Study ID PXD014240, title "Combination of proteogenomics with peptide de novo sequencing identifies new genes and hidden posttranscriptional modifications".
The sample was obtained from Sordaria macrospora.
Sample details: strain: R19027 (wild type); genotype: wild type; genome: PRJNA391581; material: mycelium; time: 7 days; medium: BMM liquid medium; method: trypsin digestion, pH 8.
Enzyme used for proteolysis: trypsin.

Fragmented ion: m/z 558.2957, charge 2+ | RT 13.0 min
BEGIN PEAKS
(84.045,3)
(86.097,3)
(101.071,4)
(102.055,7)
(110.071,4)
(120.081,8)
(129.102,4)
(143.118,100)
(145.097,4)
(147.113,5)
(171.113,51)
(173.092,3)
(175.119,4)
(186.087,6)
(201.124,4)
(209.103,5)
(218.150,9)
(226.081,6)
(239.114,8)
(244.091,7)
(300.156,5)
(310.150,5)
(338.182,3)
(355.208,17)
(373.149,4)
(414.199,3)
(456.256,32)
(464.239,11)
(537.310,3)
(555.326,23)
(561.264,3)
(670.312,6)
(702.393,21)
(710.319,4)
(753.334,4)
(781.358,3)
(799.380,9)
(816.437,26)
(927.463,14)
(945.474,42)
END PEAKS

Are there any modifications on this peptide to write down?
No, none to report.

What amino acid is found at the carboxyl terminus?
K = lysine.

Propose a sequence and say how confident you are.
1. AVENFVTHAK [99%]

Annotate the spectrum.
84.045 (imm(E-H2O)) | 102.055 (imm(E)) | 110.071 (imm(H)) | 120.081 (imm(F)) | 129.102 (y1-H2O) | 143.118 (a2) | 147.113 (y1) | 171.113 (b2) | 201.124 (y2-NH3) | 209.103 (int(HA)) | 218.150 (y2) | 226.081 (int(EN-H2O)) | 239.114 (int(TH)) | 244.091 (int(EN)) | 300.156 (b3) | 310.150 (int(THA)) | 338.182 (y3-NH3) | 355.208 (y3) | 414.199 (b4) | 456.256 (y4) | 464.239 (y8-H2O++) | 537.310 (y5-H2O) | 555.326 (y5) | 561.264 (b5) | 702.393 (y6) | 816.437 (y7) | 927.463 (y8-H2O) | 945.474 (y8)

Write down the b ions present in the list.
b2, b3, b4 and b5.

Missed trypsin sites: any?
No missed cleavages.

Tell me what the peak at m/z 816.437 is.
m/z 816.437 is due to y7, that is, the last 7 residues (NFVTHAK), charge 1+.

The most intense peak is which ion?
m/z 143.118 is a2: the first 2 residues (AV), charge 1+, minus CO.